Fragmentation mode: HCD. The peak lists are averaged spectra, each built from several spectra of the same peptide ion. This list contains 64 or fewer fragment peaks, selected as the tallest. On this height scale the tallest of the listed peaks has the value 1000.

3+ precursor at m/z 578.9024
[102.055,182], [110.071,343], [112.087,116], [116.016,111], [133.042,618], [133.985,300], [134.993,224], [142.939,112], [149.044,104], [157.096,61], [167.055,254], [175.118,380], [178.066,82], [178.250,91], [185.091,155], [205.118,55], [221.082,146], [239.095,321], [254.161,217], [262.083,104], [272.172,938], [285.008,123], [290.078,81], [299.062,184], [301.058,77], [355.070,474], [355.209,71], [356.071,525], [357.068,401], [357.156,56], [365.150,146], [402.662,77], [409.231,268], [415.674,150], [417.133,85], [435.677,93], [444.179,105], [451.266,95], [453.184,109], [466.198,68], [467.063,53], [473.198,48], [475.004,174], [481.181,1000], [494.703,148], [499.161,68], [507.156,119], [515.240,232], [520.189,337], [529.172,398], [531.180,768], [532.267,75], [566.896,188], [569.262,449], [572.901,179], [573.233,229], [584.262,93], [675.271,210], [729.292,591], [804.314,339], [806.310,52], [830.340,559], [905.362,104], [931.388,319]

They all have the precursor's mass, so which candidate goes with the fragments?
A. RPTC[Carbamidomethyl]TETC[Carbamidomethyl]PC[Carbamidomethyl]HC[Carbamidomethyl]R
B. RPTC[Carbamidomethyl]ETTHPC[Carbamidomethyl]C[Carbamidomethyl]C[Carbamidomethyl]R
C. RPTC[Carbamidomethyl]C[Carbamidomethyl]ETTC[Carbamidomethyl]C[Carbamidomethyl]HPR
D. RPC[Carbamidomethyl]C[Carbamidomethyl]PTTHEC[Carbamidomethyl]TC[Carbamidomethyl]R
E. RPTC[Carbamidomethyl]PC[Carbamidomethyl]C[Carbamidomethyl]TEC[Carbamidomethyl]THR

The answer is C. b and y ions with a match: 6 for A, 4 for B, 19 for C, 2 for D and 4 for E.

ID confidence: almost certain, 99%
What each peak is: y1 175.118, y2 272.172, y3 409.231, y3++ 205.118, y4 569.262, y5 729.292, y5++ 365.150, y6 830.340, y6++ 415.674, y7 931.388, y7++ 466.198, b2 254.161, b3 355.209, b4 515.240, b5 675.271, b6 804.314, b6++ 402.662, b7 905.362, b7++ 453.184, b7-H2O++ 444.179, b8-H2O++ 494.703, precursor-H2O+++ 572.901, precursor-NH3+++ 573.233, internal TC[Carbamidomethyl] 262.083, internal C[Carbamidomethyl]E 290.078, imm E 102.055, imm H 110.071, imm R-NH3 112.087, imm C(cam) 133.042